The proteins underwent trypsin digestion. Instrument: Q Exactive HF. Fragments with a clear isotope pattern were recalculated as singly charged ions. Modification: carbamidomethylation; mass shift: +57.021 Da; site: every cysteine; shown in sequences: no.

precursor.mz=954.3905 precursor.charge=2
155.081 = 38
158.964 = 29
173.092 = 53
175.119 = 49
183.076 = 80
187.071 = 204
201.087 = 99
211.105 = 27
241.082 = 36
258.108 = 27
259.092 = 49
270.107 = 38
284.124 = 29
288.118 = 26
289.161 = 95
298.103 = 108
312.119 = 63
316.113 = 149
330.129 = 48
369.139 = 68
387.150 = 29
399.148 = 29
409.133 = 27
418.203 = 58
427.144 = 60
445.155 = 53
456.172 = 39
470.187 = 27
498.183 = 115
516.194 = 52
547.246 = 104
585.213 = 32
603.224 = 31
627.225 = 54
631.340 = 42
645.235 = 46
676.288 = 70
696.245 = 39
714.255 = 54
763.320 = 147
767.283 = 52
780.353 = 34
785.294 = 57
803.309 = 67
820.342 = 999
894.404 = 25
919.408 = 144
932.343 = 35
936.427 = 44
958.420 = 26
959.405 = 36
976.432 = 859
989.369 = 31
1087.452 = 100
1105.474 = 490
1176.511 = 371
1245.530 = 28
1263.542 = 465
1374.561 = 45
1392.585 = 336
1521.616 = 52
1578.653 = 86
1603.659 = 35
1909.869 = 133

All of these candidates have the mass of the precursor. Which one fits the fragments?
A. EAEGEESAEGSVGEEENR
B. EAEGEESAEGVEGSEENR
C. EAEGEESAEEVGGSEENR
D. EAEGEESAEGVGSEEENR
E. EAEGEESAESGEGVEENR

D
Count the b and y ions that match: 21 for A, 21 for B, 18 for C, 23 for D and 18 for E.

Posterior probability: 99%
What each peak is:
175.12,y1+
289.16,y2+
418.20,y3+
547.25,y4+
676.29,y5+
763.32,y6+
820.34,y7+
919.41,y8+
976.43,y9+
1105.47,y10+
1176.51,y11+
1263.54,y12+
1392.59,y13+
1521.62,y14+
1578.65,y15+
201.09,b2+
330.13,b3+
387.15,b4+
516.19,b5+
645.24,b6+
803.31,b8+
932.34,b9+
989.37,b10+
958.42,y9-H2O+
959.41,y9-NH3+
1245.53,y12-H2O+
183.08,b2-H2O+
312.12,b3-H2O+
369.14,b4-H2O+
498.18,b5-H2O+
627.23,b6-H2O+
714.26,b7-H2O+
785.29,b8-H2O+
173.09,a2+
187.07,internal-EG
241.08,internal-EE-H2O
258.11,internal-AEG
259.09,internal-EE
270.11,internal-ESA-H2O
288.12,internal-ESA
298.10,internal-EGE-H2O
316.11,internal-EGE
445.16,internal-EGEE